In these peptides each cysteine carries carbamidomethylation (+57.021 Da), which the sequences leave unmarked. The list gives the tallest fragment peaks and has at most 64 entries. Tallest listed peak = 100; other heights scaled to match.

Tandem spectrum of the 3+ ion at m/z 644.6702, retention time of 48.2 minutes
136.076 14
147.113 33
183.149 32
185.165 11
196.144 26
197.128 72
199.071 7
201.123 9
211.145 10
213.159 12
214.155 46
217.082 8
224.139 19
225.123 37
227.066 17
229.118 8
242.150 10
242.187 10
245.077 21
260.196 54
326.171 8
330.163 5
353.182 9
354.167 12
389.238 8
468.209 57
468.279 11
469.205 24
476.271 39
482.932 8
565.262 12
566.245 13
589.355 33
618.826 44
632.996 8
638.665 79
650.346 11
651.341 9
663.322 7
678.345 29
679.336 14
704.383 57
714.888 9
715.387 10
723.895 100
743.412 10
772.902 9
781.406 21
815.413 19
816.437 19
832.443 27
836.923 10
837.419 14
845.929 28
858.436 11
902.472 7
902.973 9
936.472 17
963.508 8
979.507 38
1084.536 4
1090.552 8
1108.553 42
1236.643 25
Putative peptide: QLEDPIKEFQDISELK (prob. 99%)
Modified residues: none | Formula: C86H138N20O30 | Explained intensity: 82% | Bond coverage: 14 of 15 | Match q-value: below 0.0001 | From protein: Thioredoxin domain-containing protein (NEZAVI_LOCUS12972, A0A9P0MV39) | Protein positions: 140-155 | Precursor neutral mass: 1930.989 Da
Assigned peaks: 147.113 = y1, 260.196 = y2, 389.238 = y3, 476.271 = y4, 589.355 = y5, 704.383 = y6, 832.443 = y7, 979.507 = y8, 1108.553 = y9, 1236.643 = y10, 618.826 = y10++, 723.895 = y12++, 781.406 = y13++, 845.929 = y14++, 902.472 = y15++, 242.150 = b2, 242.187 = y2-H2O, 815.413 = y7-NH3, 714.888 = y12-H2O++, 715.387 = y12-NH3++, 772.902 = y13-NH3++, 837.419 = y14-NH3++, 224.139 = b2-H2O, 225.123 = b2-NH3, 353.182 = b3-H2O, 354.167 = b3-NH3, 468.209 = b4-H2O, 565.262 = b5-H2O, 566.245 = b5-NH3, 678.345 = b6-H2O, 679.336 = b6-NH3, 936.472 = b8-NH3, 663.322 = b11-H2O++, 214.155 = a2, 638.665 = prec-H2O+++, 183.149 = PI-CO internal, 199.071 = SE-H2O internal, 201.123 = IS internal, 211.145 = PI internal, 217.082 = SE internal, 227.066 = ED-H2O internal, 229.118 = DI internal, 245.077 = ED internal, 326.171 = DPI internal, 330.163 = ISE internal, 468.279 = PIKE internal, 743.412 = PIKEFQ internal, 902.973 = y15++ M+1

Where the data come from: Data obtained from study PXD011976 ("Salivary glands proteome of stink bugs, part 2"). Sample organism: Nezara viridula. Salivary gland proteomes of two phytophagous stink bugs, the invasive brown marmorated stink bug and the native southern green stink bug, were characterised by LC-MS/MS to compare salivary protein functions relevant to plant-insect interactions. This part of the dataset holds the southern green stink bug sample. Sample conditions: material: salivary glands; sex and stage: mature female; extract: soluble protein extract, trypsin digest. Protease: trypsin. The data come from Q Exactive Plus.